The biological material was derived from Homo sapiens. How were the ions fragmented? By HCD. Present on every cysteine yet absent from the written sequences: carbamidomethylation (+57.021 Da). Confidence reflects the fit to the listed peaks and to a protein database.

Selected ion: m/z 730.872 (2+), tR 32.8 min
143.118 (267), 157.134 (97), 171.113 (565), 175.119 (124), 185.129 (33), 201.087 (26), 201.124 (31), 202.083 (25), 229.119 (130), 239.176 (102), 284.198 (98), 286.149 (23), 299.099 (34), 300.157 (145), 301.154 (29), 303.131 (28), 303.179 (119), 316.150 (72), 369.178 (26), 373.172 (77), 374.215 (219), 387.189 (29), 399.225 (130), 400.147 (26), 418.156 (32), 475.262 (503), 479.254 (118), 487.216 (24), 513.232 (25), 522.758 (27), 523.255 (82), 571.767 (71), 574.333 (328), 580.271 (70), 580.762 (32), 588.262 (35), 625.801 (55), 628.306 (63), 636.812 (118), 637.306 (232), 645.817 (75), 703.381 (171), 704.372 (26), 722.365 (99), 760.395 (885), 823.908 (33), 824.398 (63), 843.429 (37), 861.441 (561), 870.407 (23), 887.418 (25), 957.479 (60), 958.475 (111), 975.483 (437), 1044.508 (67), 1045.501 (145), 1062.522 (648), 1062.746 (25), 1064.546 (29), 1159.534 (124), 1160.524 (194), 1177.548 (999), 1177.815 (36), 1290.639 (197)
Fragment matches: 175.119 y1 +R | 303.179 y2 +Q | 374.215 y3 +A | 475.262 y4 +T | 574.333 y5 +V | 703.381 y6 +E | 760.395 y7 +G | 861.441 y8 +T | 975.483 y9 +N | 1062.522 y10 +S | 1177.548 y11 +D | 1290.639 y12 +I | 645.817 y12²⁺ | 171.113 b2 +VA | 284.198 b3 +I | 399.225 b4 +D | 887.418 b9 | 286.149 y2-NH3 | 843.429 y8-H2O | 957.479 y9-H2O | 958.475 y9-NH3 | 1044.508 y10-H2O | 1045.501 y10-NH3 | 522.758 y10-H2O²⁺ | 523.255 y10-NH3²⁺ | 1159.534 y11-H2O | 1160.524 y11-NH3 | 580.271 y11-H2O²⁺ | 580.762 y11-NH3²⁺ | 636.812 y12-H2O²⁺ | 637.306 y12-NH3²⁺ | 143.118 a2 | 722.365 precursor-NH3²⁺ | 157.134 int(AI-CO) | 185.129 int(AI) | 201.124 int(VT) | 202.083 int(SN) | 229.119 int(ID) | 300.157 int(AID) | 301.154 int(TAQ) | 303.131 int(SNT) | 316.150 int(IDS) | 387.189 int(AIDS) | 418.156 int(DSNT)
ID: VAIDSNTGEVTAQR - 99%
Modifications: none
Intensity explained: 90%
Residues the ladder does not order: V1-A2